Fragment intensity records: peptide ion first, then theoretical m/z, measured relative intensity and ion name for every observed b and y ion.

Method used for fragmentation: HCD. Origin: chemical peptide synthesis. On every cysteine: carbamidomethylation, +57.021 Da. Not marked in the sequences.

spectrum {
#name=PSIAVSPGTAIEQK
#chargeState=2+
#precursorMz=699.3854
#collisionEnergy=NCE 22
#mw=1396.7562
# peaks
147.113 | 1 [y1]
185.092 | 11 [b2]
275.171 | 5 [y2]
298.176 | 20 [b3]
369.213 | 43 [b4]
404.214 | 5 [y3]
422.232 | 1 [y8++]
468.282 | 44 [b5]
517.298 | 1 [y4]
555.314 | 28 [b6]
588.335 | 2 [y5]
607.343 | 7 [y12++]
650.859 | 1 [y13++]
652.366 | 2 [b7]
746.404 | 3 [y7]
810.436 | 1 [b9]
843.457 | 63 [y8]
881.473 | 1 [b10]
930.489 | 100 [y9]
994.557 | 4 [b11]
1029.557 | 41 [y10]
1100.595 | 35 [y11]
1123.599 | 5 [b12]
1213.679 | 12 [y12]
1251.658 | 1 [b13]
1300.711 | 5 [y13]
}

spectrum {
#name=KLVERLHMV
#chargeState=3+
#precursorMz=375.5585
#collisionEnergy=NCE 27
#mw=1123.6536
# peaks
118.086 | 16 [y1]
242.186 | 1 [b2]
249.127 | 27 [y2]
313.703 | 1 [b5++]
328.189 | 2 [y5++]
341.255 | 1 [b3]
386.186 | 5 [y3]
392.710 | 7 [y6++]
438.774 | 100 [b7++]
442.245 | 35 [y7++]
470.297 | 1 [b4]
498.787 | 76 [y8++]
504.295 | 13 [b8++]
626.398 | 1 [b5]
655.371 | 3 [y5]
739.482 | 1 [b6]
784.413 | 21 [y6]
876.541 | 2 [b7]
883.482 | 5 [y7]
}

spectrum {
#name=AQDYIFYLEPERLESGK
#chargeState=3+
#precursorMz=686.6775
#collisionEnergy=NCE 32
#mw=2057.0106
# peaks
147.113 | 8 [y1]
200.103 | 62 [b2]
204.134 | 12 [y2]
291.166 | 26 [y3]
315.130 | 52 [b3]
420.209 | 4 [y4]
458.248 | 16 [y8++]
478.193 | 10 [b4]
522.770 | 9 [y9++]
533.293 | 3 [y5]
579.312 | 17 [y10++]
660.843 | 39 [y11++]
689.394 | 5 [y6]
734.378 | 83 [y12++]
790.920 | 30 [y13++]
818.437 | 2 [y7]
872.451 | 26 [y14++]
901.409 | 11 [b7]
915.489 | 100 [y8]
929.965 | 56 [y15++]
1044.532 | 46 [y9]
1157.616 | 41 [y10]
1320.679 | 25 [y11]
1467.748 | 13 [y12]
}

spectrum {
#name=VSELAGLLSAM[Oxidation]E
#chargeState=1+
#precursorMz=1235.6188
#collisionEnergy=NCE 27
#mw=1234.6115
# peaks
295.096 | 26 [y2]
316.150 | 4 [b3]
366.133 | 19 [y3]
429.234 | 9 [b4]
453.165 | 28 [y4]
500.271 | 12 [b5]
557.293 | 33 [b6]
566.249 | 57 [y5]
670.377 | 100 [b7]
679.333 | 19 [y6]
736.355 | 45 [y7]
783.461 | 65 [b8]
807.392 | 25 [y8]
870.493 | 17 [b9]
920.476 | 10 [y9]
941.530 | 12 [b10]
1049.518 | 3 [y10]
1088.566 | 10 [b11]
}

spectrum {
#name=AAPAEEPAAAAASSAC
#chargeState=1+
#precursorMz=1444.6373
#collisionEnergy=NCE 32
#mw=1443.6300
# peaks
143.081 | 5 [b2]
179.048 | 16 [y1]
240.134 | 64 [b3]
250.086 | 9 [y2]
311.171 | 100 [b4]
337.118 | 7 [y3]
424.150 | 7 [y4]
440.214 | 34 [b5]
495.187 | 7 [y5]
566.224 | 8 [y6]
569.257 | 55 [b6]
637.261 | 5 [y7]
666.309 | 48 [b7]
708.298 | 5 [y8]
737.346 | 61 [b8]
808.384 | 59 [b9]
876.388 | 45 [y10]
879.421 | 43 [b10]
950.458 | 18 [b11]
1005.431 | 2 [y11]
1021.495 | 7 [b12]
1108.527 | 2 [b13]
1302.563 | 8 [y14]
}

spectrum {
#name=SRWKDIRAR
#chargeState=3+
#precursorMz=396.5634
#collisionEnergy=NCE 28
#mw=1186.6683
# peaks
175.119 | 5 [y1]
201.632 | 1 [y3++]
244.140 | 1 [b2]
246.156 | 1 [y2]
258.174 | 100 [y4++]
315.688 | 1 [y5++]
430.220 | 1 [b3]
472.775 | 2 [y7++]
558.315 | 1 [b4]
673.342 | 39 [b5]
}

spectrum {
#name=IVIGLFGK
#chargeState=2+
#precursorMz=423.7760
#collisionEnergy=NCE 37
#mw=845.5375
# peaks
147.113 | 29 [y1]
204.134 | 80 [y2]
213.160 | 39 [b2]
261.158 | 5 [y5++]
351.203 | 100 [y3]
383.265 | 3 [b4]
464.287 | 14 [y4]
521.308 | 51 [y5]
634.392 | 41 [y6]
733.461 | 8 [y7]
}

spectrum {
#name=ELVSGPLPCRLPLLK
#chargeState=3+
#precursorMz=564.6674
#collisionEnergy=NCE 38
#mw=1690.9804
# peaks
147.113 | 44 [y1]
187.144 | 4 [y3++]
243.134 | 51 [b2]
260.197 | 29 [y2]
342.202 | 2 [b3]
373.281 | 2 [y3]
470.334 | 16 [y4]
498.805 | 50 [y8++]
555.347 | 6 [y9++]
583.309 | 1 [b6]
583.418 | 2 [y5]
603.873 | 13 [y10++]
632.384 | 22 [y11++]
675.900 | 38 [y12++]
725.434 | 11 [y13++]
739.519 | 2 [y6]
899.549 | 6 [y7]
996.602 | 100 [y8]
1109.686 | 8 [y9]
1206.739 | 3 [y10]
1263.761 | 2 [y11]
}

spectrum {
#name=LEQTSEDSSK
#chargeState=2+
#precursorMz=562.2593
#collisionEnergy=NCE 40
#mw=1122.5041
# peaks
147.113 | 38 [y1]
234.145 | 54 [y2]
243.134 | 56 [b2]
321.177 | 84 [y3]
371.193 | 7 [b3]
436.204 | 79 [y4]
565.246 | 38 [y5]
652.278 | 100 [y6]
753.326 | 100 [y7]
881.385 | 36 [y8]
1010.427 | 27 [y9]
}

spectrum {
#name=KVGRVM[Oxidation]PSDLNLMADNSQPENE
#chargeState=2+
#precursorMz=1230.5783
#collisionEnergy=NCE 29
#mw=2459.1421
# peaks
148.060 | 1 [y1]
262.103 | 15 [y2]
391.146 | 2 [y3]
441.293 | 2 [b4]
488.199 | 100 [y4]
540.362 | 2 [b5]
616.257 | 4 [y5]
663.864 | 1 [b12++]
687.397 | 8 [b6]
703.289 | 1 [y6]
729.384 | 2 [b13++]
764.902 | 1 [b14++]
817.332 | 3 [y7]
822.416 | 1 [b15++]
922.953 | 2 [b17++]
986.509 | 8 [b9]
986.983 | 4 [b18++]
1003.396 | 2 [y9]
1099.593 | 2 [b10]
1100.030 | 1 [b20++]
1134.437 | 1 [y10]
1326.720 | 1 [b12]
}

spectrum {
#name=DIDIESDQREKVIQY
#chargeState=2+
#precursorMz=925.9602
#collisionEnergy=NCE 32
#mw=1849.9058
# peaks
182.081 | 10 [y1]
229.118 | 64 [b2]
310.140 | 9 [y2]
344.145 | 100 [b3]
423.224 | 2 [y3]
457.229 | 8 [b4]
586.272 | 3 [b5]
650.387 | 1 [y5]
714.852 | 8 [b12++]
771.394 | 2 [b13++]
935.531 | 3 [y7]
}

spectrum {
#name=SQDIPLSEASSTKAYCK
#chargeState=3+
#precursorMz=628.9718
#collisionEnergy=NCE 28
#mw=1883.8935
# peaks
147.113 | 3 [y1]
216.098 | 21 [b2]
307.143 | 4 [y2]
331.125 | 38 [b3]
429.213 | 1 [y7++]
444.209 | 5 [b4]
470.207 | 2 [y3]
472.729 | 1 [y8++]
508.247 | 1 [y9++]
541.244 | 3 [y4]
572.769 | 1 [y10++]
616.285 | 9 [y11++]
669.339 | 1 [y5]
672.827 | 4 [y12++]
672.836 | 4 [b13++]
721.353 | 100 [y13++]
770.387 | 2 [y6]
777.895 | 9 [y14++]
789.886 | 1 [b15++]
835.409 | 17 [y15++]
857.419 | 3 [y7]
941.457 | 1 [b9]
944.451 | 5 [y8]
1015.488 | 5 [y9]
1144.530 | 2 [y10]
1231.562 | 6 [y11]
1344.646 | 1 [y12]
1344.664 | 1 [b13]
1441.699 | 1 [y13]
}